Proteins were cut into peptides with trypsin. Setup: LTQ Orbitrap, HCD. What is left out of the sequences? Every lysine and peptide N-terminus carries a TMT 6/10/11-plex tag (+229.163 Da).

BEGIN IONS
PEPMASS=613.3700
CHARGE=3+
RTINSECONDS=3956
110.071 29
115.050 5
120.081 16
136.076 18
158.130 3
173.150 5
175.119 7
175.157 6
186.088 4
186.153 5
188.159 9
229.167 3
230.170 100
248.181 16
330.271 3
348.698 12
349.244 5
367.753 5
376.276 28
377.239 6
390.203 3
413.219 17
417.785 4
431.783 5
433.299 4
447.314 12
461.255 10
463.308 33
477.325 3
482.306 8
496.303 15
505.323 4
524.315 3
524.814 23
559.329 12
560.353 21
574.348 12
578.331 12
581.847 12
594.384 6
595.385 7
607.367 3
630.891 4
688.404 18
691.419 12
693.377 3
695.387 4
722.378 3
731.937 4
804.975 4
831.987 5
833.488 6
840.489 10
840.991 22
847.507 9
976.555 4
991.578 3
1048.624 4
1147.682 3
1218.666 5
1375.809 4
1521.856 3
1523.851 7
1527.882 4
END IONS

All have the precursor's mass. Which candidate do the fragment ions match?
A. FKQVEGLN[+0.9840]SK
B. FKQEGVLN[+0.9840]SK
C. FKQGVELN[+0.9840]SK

B
Count of matched b and y ions: 13 for A, 17 for B and 13 for C.

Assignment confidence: 0.99
Peak identities: 376.276 y1 +K, 463.308 y2 +S, 578.331 y3 +N[+0.9840], 691.419 y4 +L, 847.507 y6 +GV, 976.555 y7 +E, 377.239 b1 +F, 367.753 b2^2 +K, 431.783 b3^2 +Q, 496.303 b4^2 +E, 1048.624 b5 +G, 524.814 b5^2, 1147.682 b6 +V, 574.348 b6^2, 630.891 b7^2 +L, 1375.809 b8 +N[+0.9840], 688.404 b8^2, 349.244 a1, 607.367 precursor-H2O^3, 120.081 F immonium, 230.170 tag ion